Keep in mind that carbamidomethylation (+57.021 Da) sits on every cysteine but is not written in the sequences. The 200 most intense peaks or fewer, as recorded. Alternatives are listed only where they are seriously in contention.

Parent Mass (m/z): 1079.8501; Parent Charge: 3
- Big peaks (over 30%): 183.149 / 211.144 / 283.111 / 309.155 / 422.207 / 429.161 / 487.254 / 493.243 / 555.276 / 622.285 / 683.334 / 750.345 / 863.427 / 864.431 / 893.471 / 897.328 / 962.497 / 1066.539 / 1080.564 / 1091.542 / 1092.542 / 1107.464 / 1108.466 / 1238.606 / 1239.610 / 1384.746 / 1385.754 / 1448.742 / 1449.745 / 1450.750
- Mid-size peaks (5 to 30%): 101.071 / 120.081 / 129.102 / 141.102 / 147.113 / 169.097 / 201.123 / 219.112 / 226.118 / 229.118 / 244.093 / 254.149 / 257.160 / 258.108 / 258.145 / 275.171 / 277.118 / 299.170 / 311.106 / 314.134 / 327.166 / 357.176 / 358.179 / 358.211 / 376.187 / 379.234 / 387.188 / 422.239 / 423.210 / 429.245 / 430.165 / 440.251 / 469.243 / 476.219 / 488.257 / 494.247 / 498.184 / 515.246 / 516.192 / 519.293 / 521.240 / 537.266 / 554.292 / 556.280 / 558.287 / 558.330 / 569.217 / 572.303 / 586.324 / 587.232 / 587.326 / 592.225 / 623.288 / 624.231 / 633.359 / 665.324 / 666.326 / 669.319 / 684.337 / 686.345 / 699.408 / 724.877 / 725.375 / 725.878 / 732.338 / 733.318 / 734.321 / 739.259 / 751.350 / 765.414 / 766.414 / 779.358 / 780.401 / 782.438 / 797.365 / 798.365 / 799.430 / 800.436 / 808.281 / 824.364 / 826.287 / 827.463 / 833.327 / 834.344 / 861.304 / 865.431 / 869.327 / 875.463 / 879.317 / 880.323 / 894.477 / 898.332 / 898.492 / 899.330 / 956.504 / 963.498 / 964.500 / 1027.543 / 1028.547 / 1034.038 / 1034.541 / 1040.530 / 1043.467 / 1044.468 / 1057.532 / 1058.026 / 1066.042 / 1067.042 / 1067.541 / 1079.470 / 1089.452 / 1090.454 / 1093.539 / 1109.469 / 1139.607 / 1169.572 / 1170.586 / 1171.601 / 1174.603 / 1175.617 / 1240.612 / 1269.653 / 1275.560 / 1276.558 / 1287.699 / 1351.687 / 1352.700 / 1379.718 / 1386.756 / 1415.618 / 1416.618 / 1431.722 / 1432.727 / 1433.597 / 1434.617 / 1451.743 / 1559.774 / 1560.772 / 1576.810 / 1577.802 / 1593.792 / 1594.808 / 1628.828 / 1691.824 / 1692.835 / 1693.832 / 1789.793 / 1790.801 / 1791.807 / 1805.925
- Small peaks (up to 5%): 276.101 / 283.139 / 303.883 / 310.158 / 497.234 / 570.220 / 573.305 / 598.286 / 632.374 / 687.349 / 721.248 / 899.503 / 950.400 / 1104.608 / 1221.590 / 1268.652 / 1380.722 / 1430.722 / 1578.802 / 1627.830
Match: M[Oxidation]YPTDDSAPLPAGTLDQPLFEVIQEAM[Oxidation]QK (confident)
Chemical formula: C142H221N33O49S2 | Calculated mass: 3236.5257 Da | Precursor error: +0.8 ppm | Intensity explained: 77% | Bond coverage: 21 of 28 | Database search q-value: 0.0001 | Organism: Homo sapiens | Precursor neutral mass: 3236.528 Da
Fragment assignments: 147.113 y1+, 275.171 y2+, 422.207 y3+, 493.243 y4+, 622.285 y5+, 750.345 y6+, 863.427 y7+, 962.497 y8+, 1091.542 y9+, 1238.606 y10+, 1351.687 y11+, 1448.742 y12+, 724.877 y12++, 1576.810 y13+, 1691.824 y14+, 1066.042 y19++, 311.106 b2+, 624.231 b5+, 739.259 b6+, 826.287 b7+, 897.328 b8+, 1107.464 b10+, 1275.560 b12+, 1789.793 b17+, 129.102 y1-H2O+, 257.160 y2-H2O+, 258.145 y2-NH3+, 358.211 y3-CH4SO+, 429.245 y4-CH4SO+, 476.219 y4-NH3+, 558.287 y5-CH4SO+, 686.345 y6-CH4SO+, 732.338 y6-H2O+, 733.318 y6-NH3+, 799.430 y7-CH4SO+, 898.492 y8-CH4SO+, 1027.543 y9-CH4SO+, 537.266 y9-H2O++, 1174.603 y10-CH4SO+, 1221.590 y10-NH3+, 1287.699 y11-CH4SO+, 1384.746 y12-CH4SO+, 1430.722 y12-H2O+, 1431.722 y12-NH3+, 1559.774 y13-NH3+, 1627.830 y14-CH4SO+, 1034.038 y19-CH4SO++, 1057.532 y19-NH3++, 721.248 b6-H2O+, 808.281 b7-H2O+, 833.327 b8-CH4SO+, 879.317 b8-H2O+, 1043.467 b10-CH4SO+, 1089.452 b10-H2O+, 1415.618 b14-H2O+, 283.111 a2+, 1079.470 a10+, 141.102 internal AP-CO, 169.097 internal AP, 183.149 internal PL-CO, 201.123 internal LD-CO, 211.144 internal PL, 226.118 internal QP, 229.118 internal LD, 244.093 internal DQ, 258.108 internal QE, 276.101 internal M[Oxidation]Q, 277.118 internal FE, 314.134 internal PTD, 327.166 internal PAGT, 357.176 internal LDQ, 376.187 internal FEV, 379.234 internal APLP, 387.188 internal GTLD, 429.161 internal PTDD, 440.251 internal PAGTL, 487.254 internal PLFE, 516.192 internal PTDDS, 555.276 internal PAGTLD, 586.324 internal PLFEV, 587.232 internal PTDDSA, 699.408 internal PLFEVI, 101.071 immonium Q, 120.081 immonium F, 423.210 y3+ M+1, 430.165 internal PTDD M+1, 488.257 internal PLFE M+1, 494.247 y4+ M+1, 556.280 internal PAGTLD M+1, 587.326 internal PLFEV M+1, 623.288 y5+ M+1, 687.349 y6-CH4SO+ M+1, 725.375 y12++ M+1, 725.878 y12++ M+2, 734.321 y6-NH3+ M+1, 751.350 y6+ M+1, 800.436 y7-CH4SO+ M+1, 864.431 y7+ M+1, 865.431 y7+ M+2, 880.323 b8-H2O+ M+1, 898.332 b8+ M+1, 899.330 b8+ M+2, 899.503 y8-CH4SO+ M+1, 963.498 y8+ M+1, 964.500 y8+ M+2, 1028.547 y9-CH4SO+ M+1, 1034.541 y19-CH4SO++ M+1, 1044.468 b10-CH4SO+ M+1, 1058.026 y19-NH3++ M+1, 1066.539 y19++ M+1, 1067.042 y19++ M+2, 1067.541 y19++ M+3, 1090.454 b10-H2O+ M+1, 1092.542 y9+ M+1, 1093.539 y9+ M+2, 1108.466 b10+ M+1, 1109.469 b10+ M+2, 1239.610 y10+ M+1, 1240.612 y10+ M+2, 1352.700 y11+ M+1, 1385.754 y12-CH4SO+ M+1, 1386.756 y12-CH4SO+ M+2, 1416.618 b14-H2O+ M+1, 1432.727 y12-NH3+ M+1, 1449.745 y12+ M+1, 1450.750 y12+ M+2, 1451.743 y12+ M+3, 1560.772 y13-NH3+ M+1, 1577.802 y13+ M+1, 1578.802 y13+ M+2, 1692.835 y14+ M+1, 1693.832 y14+ M+2, 1790.801 b17+ M+1, 1791.807 b17+ M+2

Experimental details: Biological source: Homo sapiens. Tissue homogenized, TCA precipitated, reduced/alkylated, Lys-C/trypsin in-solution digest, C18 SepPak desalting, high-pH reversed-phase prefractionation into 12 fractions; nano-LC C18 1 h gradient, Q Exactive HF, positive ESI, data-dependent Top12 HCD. The proteins were cleaved with trypsin. For these spectra the fragmentation method was HCD.